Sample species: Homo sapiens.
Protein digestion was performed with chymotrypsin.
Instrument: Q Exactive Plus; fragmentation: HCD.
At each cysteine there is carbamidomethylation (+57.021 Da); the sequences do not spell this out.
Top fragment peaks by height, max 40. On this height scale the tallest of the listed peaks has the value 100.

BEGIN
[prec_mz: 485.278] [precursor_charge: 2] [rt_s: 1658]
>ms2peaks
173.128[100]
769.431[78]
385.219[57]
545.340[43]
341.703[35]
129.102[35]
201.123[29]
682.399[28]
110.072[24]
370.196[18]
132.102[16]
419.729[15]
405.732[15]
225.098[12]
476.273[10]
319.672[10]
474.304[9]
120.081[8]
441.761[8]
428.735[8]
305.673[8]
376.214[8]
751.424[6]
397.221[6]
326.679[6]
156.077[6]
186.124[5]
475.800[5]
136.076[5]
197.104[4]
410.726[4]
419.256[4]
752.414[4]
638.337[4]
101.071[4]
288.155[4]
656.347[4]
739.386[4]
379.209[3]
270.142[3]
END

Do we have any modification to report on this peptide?
Modifications to report: none.

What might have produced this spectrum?
SLSHARSVL
Confidence: 0.99

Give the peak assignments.
110.072 -> imm H; 132.102 -> y_1; 173.128 -> a_2; 197.104 -> int SH-CO; 201.123 -> b_2; 225.098 -> int SH; 270.142 -> b_3-H2O; 288.155 -> b_3; 326.679 -> b_6++; 341.703 -> y_6++; 370.196 -> b_7++; 376.214 -> y_7-H2O++; 385.219 -> y_7++; 410.726 -> b_8-H2O++; 419.729 -> b_8++; 441.761 -> y_8++; 474.304 -> y_4; 476.273 -> precursor-H2O++; 545.340 -> y_5; 682.399 -> y_6; 739.386 -> b_7; 751.424 -> y_7-H2O; 769.431 -> y_7

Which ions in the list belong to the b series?
b2, b3, b6, b7 and b8.

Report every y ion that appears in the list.
y1, y4, y5, y6, y7 and y8.

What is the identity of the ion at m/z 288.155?
The annotation at m/z 288.155 is b_3, which stands for the first 3 residues (SLS), charge 1+.